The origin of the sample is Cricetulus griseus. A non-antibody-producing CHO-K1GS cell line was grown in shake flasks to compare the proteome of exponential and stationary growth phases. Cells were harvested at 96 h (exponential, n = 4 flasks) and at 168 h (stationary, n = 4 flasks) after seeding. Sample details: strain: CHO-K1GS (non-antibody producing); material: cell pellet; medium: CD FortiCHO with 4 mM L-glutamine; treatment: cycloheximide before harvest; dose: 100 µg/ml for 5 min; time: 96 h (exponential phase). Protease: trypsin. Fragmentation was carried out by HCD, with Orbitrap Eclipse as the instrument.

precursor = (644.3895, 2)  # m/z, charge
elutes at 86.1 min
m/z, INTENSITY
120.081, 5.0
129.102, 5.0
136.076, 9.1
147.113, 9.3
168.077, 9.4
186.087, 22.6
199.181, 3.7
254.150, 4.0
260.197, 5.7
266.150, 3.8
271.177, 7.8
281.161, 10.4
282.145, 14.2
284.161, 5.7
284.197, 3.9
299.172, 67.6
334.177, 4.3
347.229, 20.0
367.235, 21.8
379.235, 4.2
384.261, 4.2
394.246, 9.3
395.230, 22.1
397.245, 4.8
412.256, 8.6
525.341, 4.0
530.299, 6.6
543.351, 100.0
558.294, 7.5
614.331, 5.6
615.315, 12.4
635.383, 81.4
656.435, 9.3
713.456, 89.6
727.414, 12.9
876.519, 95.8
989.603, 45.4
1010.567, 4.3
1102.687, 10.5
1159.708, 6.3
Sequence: QGLLYGIPVSLK
Estimated probability: 0.99
Modified residues: none
Chemical formula: C61H102N14O16
Calculated monoisotopic mass: 1286.7598 Da
Matched intensity: 97%
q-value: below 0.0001
From protein: Fatty-acid amide hydrolase 1 (Faah, G3GYM8)
Species: Cricetulus griseus
Observed mass: 1286.764 Da
Explained peaks: 543.351 (y(5)) | 876.519 (y(8)) | 713.456 (y(7)) | 635.383 (precursor-H2O 2+) | 299.172 (b(3)) | 989.603 (y(9)) | 186.087 (b(2)) | 395.230 (b(4)-NH3) | 367.235 (internal GIPV) | 347.229 (y(3)) | 282.145 (b(3)-NH3) | 727.414 (b(7)-H2O) | 615.315 (b(6)-NH3) | 1102.687 (y(10)) | 281.161 (b(3)-H2O) | 168.077 (b(2)-H2O) | 394.246 (b(4)-H2O) | 656.435 (y(6)) | 147.113 (y(1)) | 136.076 (Imm-Y) | 412.256 (b(4)) | 271.177 (a(3)) | 558.294 (b(5)-NH3) | 1159.708 (y(11)) | 260.197 (y(2)) | 284.161 (internal PVS) | 614.331 (b(6)-H2O) | 129.102 (y(1)-H2O) | 397.245 (internal IPVS) | 334.177 (internal LYG) | 1010.567 (b(10)-H2O) | 384.261 (a(4)) | 525.341 (y(5)-H2O) | 284.197 (internal GLL) | 266.150 (internal PVS-H2O)